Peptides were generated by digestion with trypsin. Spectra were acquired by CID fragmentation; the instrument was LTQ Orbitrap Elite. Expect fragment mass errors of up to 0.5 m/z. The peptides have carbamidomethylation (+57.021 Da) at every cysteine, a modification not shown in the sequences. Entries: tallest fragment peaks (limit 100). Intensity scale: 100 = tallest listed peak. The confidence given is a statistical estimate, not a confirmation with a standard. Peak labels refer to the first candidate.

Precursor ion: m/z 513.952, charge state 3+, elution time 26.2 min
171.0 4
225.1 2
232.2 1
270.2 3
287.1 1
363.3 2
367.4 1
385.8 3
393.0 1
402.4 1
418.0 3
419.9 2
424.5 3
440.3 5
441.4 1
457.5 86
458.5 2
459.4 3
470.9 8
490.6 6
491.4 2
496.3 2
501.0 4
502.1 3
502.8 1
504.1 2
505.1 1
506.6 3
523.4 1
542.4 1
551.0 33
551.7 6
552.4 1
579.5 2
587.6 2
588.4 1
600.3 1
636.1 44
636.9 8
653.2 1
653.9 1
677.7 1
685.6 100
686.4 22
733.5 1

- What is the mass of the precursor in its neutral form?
  1538.834 Da, where the mass equals 3 times (m/z − 1.00728).

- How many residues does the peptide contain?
  The peptide has 13 residues.

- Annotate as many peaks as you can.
  b_2: 171.0
b_3: 270.2
b_4: 440.3
b_4 isotope: 441.4
y_11 3+: 457.5
y_8 2+: 470.9
y_9 2+: 551.0
y_10 2+: 636.1
y_11 2+: 685.6

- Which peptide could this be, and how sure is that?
  AVVK(+42.01)CK(+42.01)PTSPGRR
Match confidence: 90%
Other candidates: none

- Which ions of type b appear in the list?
  b2, b3 and b4.

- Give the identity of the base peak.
  The peak at m/z 685.6 belongs to y_11 2+, i.e. the last 11 residues (VKCKPTSPGRR), charge 2+.